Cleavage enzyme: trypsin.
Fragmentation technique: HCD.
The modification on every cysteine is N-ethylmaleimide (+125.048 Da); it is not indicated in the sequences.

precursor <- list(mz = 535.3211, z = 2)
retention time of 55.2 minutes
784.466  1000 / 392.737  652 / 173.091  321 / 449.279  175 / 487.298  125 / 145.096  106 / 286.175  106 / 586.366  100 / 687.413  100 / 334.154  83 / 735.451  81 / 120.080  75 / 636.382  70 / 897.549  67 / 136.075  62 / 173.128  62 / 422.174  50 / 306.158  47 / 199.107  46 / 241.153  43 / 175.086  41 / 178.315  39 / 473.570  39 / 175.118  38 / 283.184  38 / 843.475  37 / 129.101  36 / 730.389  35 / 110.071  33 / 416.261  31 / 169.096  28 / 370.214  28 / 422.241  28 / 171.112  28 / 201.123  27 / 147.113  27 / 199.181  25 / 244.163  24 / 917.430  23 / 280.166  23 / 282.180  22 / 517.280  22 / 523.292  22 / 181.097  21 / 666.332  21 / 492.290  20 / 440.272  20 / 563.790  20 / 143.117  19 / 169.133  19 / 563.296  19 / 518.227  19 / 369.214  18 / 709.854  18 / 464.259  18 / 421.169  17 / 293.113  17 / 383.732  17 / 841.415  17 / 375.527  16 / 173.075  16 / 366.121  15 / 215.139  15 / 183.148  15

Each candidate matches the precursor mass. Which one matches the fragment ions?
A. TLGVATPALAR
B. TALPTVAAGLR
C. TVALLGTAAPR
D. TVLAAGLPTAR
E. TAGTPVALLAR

TALPTVAAGLR, choice B.

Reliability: confident
Marked peaks: 175.12 = y1; 416.26 = y4; 487.30 = y5; 586.37 = y6; 687.41 = y7; 784.47 = y8; 392.74 = y8²⁺; 897.55 = y9; 449.28 = y9²⁺; 173.09 = b2; 286.18 = b3; 383.73 = y8-H2O²⁺; 440.27 = y9-H2O²⁺; 145.10 = a2; 143.12 = int. VA-CO; 171.11 = int. VA; 173.13 = int. TV-CO; 181.10 = int. PT-H2O; 199.11 = int. PT; 201.12 = int. TV; 282.18 = int. ALP; 369.21 = int. PTVA